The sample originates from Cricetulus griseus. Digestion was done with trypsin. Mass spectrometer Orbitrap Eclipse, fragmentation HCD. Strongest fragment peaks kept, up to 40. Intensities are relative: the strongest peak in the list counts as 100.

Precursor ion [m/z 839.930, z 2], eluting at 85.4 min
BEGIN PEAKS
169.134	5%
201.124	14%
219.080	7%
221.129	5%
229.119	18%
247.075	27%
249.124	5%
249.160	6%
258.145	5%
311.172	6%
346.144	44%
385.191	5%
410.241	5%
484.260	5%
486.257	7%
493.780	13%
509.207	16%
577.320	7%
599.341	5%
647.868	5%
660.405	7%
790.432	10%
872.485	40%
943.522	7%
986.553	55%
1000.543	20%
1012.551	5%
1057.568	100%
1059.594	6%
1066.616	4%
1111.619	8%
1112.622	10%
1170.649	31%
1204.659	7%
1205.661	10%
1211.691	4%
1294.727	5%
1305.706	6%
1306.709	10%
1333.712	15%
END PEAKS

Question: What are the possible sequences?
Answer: DMVYIGGAPDVATLTR (high, 99%)

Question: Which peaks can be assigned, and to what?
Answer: [(660.405, "y6"), (872.485, "y8"), (943.522, "y9"), (1000.543, "y10"), (1057.568, "y11"), (1170.649, "y12"), (1333.712, "y13"), (247.075, "b2"), (346.144, "b3"), (509.207, "b4"), (577.320, "y12-17(2+)"), (219.080, "a2")]
Looks chimeric with: VETGVLKPGMVVTFAPVNVTTEVK, charge 3, m/z 839.14; its peaks: b2 229.119, b5 486.257, b6 599.341, y7 790.432, y9 986.553, b10 1012.551, b11 1111.619, y11 1204.659, y12 1305.706